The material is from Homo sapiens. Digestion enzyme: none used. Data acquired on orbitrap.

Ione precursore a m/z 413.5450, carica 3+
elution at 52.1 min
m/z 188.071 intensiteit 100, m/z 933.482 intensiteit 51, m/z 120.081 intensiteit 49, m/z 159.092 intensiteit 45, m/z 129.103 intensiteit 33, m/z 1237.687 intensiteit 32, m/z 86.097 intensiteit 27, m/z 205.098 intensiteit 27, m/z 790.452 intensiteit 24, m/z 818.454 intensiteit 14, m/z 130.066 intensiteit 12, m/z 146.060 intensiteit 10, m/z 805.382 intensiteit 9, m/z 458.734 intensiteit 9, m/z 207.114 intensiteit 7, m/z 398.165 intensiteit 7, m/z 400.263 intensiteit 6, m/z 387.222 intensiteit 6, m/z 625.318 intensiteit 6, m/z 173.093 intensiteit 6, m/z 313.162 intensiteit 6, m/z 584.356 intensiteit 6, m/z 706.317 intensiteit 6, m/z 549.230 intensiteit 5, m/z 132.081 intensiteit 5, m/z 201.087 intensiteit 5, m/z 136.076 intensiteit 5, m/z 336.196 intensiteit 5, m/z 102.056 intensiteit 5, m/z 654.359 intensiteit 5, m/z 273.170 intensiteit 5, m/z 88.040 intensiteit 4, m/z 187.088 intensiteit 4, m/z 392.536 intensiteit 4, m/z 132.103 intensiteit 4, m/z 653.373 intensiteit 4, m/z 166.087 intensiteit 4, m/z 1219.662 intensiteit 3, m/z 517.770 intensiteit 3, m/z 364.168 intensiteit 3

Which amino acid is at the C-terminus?
W, that is, tryptophan.

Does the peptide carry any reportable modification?
No, none to report.

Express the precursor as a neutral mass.
Result 1237.613 Da; calc: (m/z − 1.00728) × 3.

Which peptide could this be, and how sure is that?
KVRAESFDTW
How sure: 99%

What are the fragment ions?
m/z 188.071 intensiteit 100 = ?, m/z 933.482 intensiteit 51 = b8, m/z 120.081 intensiteit 49 = Imm-F, m/z 159.092 intensiteit 45 = Imm-W, m/z 129.103 intensiteit 33 = ?, m/z 1237.687 intensiteit 32 = ?, m/z 86.097 intensiteit 27 = ?, m/z 205.098 intensiteit 27 = y1, m/z 790.452 intensiteit 24 = ?, m/z 818.454 intensiteit 14 = b7, m/z 130.066 intensiteit 12 = ?, m/z 146.060 intensiteit 10 = ?, m/z 805.382 intensiteit 9 = ?, m/z 458.734 intensiteit 9 = b8-NH3++, m/z 207.114 intensiteit 7 = ?, m/z 398.165 intensiteit 7 = ?, m/z 400.263 intensiteit 6 = ?, m/z 387.222 intensiteit 6 = ?, m/z 625.318 intensiteit 6 = ?, m/z 173.093 intensiteit 6 = ?, m/z 313.162 intensiteit 6 = ?, m/z 584.356 intensiteit 6 = b5, m/z 706.317 intensiteit 6 = ?, m/z 549.230 intensiteit 5 = ?, m/z 132.081 intensiteit 5 = ?, m/z 201.087 intensiteit 5 = ?, m/z 136.076 intensiteit 5 = ?, m/z 336.196 intensiteit 5 = b6++, m/z 102.056 intensiteit 5 = Imm-E, m/z 654.359 intensiteit 5 = b6-NH3, m/z 273.170 intensiteit 5 = ?, m/z 88.040 intensiteit 4 = Imm-D, m/z 187.088 intensiteit 4 = y1-H2O, m/z 392.536 intensiteit 4 = ?, m/z 132.103 intensiteit 4 = ?, m/z 653.373 intensiteit 4 = b6-H2O, m/z 166.087 intensiteit 4 = ?, m/z 1219.662 intensiteit 3 = ?, m/z 517.770 intensiteit 3 = b9++, m/z 364.168 intensiteit 3 = ?

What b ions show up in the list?
b5, b6, b7, b8 and b9.

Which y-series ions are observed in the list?
y1.